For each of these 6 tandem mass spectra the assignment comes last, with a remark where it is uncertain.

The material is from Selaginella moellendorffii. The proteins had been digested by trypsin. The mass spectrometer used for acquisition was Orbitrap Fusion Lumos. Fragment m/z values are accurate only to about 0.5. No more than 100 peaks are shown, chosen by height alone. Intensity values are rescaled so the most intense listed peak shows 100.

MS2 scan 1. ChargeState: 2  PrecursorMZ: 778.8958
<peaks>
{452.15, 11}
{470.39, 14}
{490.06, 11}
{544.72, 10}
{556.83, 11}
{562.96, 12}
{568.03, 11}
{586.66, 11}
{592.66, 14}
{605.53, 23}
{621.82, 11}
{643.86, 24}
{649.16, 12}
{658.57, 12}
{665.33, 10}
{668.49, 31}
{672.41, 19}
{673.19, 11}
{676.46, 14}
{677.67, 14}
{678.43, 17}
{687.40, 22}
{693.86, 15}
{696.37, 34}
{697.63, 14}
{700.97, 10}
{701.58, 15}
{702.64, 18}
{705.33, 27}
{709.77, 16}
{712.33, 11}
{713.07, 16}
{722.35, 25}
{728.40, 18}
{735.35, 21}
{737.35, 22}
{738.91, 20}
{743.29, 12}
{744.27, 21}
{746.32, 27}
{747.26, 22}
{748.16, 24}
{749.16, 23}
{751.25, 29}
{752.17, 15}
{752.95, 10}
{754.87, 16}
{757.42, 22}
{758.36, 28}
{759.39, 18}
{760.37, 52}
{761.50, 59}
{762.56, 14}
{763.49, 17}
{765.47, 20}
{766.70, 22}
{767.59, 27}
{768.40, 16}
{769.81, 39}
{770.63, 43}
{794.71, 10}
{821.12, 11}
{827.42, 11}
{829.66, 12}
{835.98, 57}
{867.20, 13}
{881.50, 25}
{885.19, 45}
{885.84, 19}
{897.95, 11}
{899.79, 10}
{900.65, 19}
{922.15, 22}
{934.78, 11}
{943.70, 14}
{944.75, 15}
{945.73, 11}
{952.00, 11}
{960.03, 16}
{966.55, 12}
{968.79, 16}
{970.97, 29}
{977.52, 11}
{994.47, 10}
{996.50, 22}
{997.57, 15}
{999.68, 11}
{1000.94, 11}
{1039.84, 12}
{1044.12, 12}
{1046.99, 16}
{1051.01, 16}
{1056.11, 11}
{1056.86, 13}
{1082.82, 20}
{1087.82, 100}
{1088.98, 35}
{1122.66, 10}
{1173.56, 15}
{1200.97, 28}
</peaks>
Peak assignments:
m/z 676.46: y6
m/z 1087.82: y10
m/z 1200.97: y11 +L
m/z 470.39: b5
m/z 968.79: b10
m/z 769.81: precursor-H2O++
m/z 1088.98: y10 M+1
Possible sequences:
1. GGIELPNEASVDDLK (prob. 0.40)
2. other (prob. 0.60)

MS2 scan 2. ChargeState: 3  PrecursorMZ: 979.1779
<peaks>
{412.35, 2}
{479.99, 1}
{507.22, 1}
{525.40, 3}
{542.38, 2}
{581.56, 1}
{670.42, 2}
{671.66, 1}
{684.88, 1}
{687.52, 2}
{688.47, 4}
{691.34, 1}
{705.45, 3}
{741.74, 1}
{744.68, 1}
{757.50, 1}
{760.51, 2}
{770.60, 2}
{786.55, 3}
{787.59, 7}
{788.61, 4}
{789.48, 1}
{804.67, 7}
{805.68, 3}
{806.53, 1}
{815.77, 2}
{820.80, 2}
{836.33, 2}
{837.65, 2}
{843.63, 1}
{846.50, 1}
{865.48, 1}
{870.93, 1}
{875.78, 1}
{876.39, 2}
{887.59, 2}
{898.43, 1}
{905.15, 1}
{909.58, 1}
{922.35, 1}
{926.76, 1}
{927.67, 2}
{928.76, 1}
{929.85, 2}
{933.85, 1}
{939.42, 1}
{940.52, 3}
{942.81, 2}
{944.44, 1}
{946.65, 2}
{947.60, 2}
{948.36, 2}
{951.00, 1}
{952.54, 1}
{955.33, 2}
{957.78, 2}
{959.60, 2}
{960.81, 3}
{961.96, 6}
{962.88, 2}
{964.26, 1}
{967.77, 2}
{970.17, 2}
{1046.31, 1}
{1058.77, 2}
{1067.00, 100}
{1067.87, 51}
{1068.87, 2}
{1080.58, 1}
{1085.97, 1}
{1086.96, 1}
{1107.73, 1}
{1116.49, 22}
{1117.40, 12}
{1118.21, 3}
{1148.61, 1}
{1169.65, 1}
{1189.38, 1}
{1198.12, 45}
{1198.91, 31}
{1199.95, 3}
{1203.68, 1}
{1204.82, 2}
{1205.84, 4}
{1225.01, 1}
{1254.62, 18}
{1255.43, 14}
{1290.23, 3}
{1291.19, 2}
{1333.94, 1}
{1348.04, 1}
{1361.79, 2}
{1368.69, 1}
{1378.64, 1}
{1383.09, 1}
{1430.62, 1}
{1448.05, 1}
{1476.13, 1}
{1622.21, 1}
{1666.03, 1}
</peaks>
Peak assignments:
m/z 1067.00: y20++
m/z 1116.49: y21++ +V
m/z 1198.12: y22++ +Y
m/z 1254.62: y23++ +I
m/z 705.45: b7
m/z 804.67: b8 +V
m/z 960.81: y18-H2O++
m/z 525.40: b6-NH3
m/z 688.47: b7-NH3
m/z 786.55: b8-H2O
m/z 787.59: b8-NH3
m/z 788.61: b8-NH3 M+1
m/z 805.68: b8 M+1
Possible sequences:
1. TAANAIYVPPAQQGTIDLQSGILHAEEK (prob. 0.90)

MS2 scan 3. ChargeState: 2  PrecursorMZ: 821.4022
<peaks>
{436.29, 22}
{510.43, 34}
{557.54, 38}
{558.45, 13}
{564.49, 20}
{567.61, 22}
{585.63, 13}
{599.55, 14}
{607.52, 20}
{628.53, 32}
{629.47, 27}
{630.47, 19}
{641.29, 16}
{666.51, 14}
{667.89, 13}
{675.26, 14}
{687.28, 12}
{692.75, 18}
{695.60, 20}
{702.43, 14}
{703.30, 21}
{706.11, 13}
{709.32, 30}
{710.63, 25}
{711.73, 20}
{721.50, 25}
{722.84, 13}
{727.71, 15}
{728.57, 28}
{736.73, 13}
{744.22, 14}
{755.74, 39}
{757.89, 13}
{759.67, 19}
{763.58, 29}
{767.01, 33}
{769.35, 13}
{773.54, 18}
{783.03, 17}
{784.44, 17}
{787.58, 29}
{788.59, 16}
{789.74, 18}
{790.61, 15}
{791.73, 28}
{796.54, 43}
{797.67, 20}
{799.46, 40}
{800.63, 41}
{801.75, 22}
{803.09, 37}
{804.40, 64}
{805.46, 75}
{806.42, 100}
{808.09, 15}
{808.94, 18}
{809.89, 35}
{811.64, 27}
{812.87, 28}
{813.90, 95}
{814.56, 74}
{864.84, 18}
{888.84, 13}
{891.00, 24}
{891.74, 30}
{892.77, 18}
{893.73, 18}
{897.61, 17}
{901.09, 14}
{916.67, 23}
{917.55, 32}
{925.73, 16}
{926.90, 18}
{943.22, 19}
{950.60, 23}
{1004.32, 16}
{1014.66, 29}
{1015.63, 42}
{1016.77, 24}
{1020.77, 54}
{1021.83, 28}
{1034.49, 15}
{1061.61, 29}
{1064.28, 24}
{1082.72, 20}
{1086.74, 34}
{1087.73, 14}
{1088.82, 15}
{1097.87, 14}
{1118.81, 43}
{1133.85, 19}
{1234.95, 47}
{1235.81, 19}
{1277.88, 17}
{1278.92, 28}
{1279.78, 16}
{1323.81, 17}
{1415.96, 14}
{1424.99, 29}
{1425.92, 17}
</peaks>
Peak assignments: no assignments
Possible sequences: no confident match

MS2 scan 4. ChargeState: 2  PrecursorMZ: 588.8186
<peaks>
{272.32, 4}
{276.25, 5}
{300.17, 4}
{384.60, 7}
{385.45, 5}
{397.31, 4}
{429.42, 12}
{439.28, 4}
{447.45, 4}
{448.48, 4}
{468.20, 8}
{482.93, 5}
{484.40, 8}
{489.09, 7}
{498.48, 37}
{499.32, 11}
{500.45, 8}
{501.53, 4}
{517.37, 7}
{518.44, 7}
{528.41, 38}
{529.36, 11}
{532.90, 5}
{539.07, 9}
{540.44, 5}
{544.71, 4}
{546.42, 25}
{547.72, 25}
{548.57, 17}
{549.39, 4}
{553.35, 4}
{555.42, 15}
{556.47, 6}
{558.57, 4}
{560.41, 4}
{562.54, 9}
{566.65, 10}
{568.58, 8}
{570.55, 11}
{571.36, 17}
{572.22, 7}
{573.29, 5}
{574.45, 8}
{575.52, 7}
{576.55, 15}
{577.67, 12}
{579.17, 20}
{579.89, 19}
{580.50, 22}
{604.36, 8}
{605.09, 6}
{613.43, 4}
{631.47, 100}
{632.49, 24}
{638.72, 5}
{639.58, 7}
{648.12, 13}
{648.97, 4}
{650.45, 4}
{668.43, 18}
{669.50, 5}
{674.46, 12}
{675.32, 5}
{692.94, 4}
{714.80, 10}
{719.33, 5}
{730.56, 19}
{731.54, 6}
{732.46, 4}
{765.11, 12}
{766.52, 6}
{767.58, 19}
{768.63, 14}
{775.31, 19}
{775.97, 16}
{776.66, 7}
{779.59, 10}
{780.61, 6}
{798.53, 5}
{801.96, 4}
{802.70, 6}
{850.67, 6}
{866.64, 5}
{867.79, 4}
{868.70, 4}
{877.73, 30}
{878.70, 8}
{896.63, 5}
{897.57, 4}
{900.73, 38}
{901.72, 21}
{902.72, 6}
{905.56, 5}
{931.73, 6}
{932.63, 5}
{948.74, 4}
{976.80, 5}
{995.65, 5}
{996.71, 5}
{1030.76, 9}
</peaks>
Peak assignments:
m/z 631.47: y6
m/z 730.56: y7 +V
m/z 877.73: y8 +F
m/z 976.80: y9 +V
m/z 300.17: b3 +EAV
m/z 447.45: b4 +F
m/z 546.42: b5 +V
m/z 517.37: y5-NH3
m/z 613.43: y6-H2O
m/z 429.42: b4-H2O
m/z 528.41: b5-H2O
m/z 272.32: a3
m/z 1030.76: b10 or y10-NH3
m/z 579.89: precursor-H2O++
m/z 529.36: b5-H2O M+1
m/z 632.49: y6 M+1
m/z 731.54: y7 M+1
m/z 878.70: y8 M+1
Possible sequences:
1. EAVFVPATQSK (prob. 0.40)
2. other (prob. 0.60)

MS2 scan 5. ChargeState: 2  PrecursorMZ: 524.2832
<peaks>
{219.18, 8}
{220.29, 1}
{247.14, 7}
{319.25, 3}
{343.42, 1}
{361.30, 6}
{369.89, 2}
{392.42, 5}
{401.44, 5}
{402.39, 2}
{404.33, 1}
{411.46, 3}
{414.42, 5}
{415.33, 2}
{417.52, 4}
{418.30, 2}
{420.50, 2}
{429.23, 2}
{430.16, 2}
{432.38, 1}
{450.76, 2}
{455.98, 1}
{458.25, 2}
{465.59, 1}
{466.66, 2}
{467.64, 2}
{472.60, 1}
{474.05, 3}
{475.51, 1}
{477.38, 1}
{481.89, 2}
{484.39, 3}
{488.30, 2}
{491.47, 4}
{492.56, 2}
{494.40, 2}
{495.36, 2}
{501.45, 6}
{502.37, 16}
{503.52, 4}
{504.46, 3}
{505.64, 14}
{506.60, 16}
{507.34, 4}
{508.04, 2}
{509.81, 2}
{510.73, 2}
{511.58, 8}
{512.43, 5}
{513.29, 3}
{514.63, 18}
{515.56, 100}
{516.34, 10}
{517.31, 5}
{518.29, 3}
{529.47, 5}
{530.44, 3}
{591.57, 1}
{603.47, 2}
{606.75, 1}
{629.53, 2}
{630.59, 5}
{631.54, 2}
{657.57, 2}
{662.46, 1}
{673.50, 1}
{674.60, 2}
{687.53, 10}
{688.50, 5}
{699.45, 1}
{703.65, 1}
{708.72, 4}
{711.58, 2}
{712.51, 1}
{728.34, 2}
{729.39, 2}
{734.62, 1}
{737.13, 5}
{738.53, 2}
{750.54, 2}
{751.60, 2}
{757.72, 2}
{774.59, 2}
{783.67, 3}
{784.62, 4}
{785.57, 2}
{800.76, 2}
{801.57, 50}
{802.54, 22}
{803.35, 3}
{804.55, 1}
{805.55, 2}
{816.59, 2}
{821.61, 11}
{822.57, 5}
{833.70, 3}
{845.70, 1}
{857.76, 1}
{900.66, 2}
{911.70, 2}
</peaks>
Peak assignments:
m/z 319.25: y3 +GSR
m/z 529.47: y5 +PI
m/z 687.53: y7 +GT
m/z 801.57: y8 +N
m/z 361.30: b3 +FVN
m/z 414.42: y4-H2O
m/z 784.62: y8-NH3
m/z 501.45: b5-H2O
m/z 502.37: b5-NH3
m/z 711.58: b7-H2O
m/z 219.18: a2
m/z 515.56: precursor-H2O++
m/z 503.52: b5-NH3 M+1
m/z 688.50: y7 M+1
m/z 785.57: y8-NH3 M+1
m/z 802.54: y8 M+1
Possible sequences:
1. FVNGTPIGSR (prob. 0.90)

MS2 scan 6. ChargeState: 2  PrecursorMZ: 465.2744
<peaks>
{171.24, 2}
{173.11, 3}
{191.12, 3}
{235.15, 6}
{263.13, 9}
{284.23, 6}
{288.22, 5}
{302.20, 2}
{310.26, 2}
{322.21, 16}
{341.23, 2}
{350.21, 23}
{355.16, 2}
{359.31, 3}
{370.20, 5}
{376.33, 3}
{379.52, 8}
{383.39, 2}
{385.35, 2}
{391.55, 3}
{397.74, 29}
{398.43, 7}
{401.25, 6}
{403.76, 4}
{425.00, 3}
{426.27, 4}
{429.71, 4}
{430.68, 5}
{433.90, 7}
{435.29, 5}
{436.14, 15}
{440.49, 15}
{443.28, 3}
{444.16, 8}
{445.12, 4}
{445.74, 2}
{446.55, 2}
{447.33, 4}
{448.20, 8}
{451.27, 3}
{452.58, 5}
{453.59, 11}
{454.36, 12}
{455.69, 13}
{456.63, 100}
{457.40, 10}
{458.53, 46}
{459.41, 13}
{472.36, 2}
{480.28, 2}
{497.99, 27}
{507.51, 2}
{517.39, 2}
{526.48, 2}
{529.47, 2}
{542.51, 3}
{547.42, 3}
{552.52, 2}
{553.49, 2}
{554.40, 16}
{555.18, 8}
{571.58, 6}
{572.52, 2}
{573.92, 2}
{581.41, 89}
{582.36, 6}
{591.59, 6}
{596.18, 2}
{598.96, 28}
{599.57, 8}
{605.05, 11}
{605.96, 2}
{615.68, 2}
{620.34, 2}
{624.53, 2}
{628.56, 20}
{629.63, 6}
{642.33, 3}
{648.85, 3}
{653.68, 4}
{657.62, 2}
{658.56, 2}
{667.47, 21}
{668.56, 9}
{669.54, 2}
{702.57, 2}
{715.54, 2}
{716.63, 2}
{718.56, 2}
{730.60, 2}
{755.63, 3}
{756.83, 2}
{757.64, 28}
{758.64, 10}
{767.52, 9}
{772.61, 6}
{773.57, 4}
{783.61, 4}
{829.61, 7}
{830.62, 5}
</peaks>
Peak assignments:
m/z 288.22: y2 +LR
m/z 458.53: y4 +GL
m/z 571.58: y5 +L
m/z 628.56: y6 +G
m/z 757.64: y7 +E
m/z 173.11: b2 +AT
m/z 359.31: b4 +EG
m/z 472.36: b5 +L
m/z 755.63: b8 +GLL
m/z 383.39: y3-H2O
m/z 284.23: b3-H2O
m/z 454.36: b5-H2O
m/z 624.53: b7-H2O
m/z 456.63: precursor-H2O++
m/z 459.41: y4 M+1
m/z 572.52: y5 M+1
m/z 629.63: y6 M+1
m/z 756.83: b8 M+1
m/z 758.64: y7 M+1
Possible sequences:
1. ATEGLGLLR (prob. 0.98)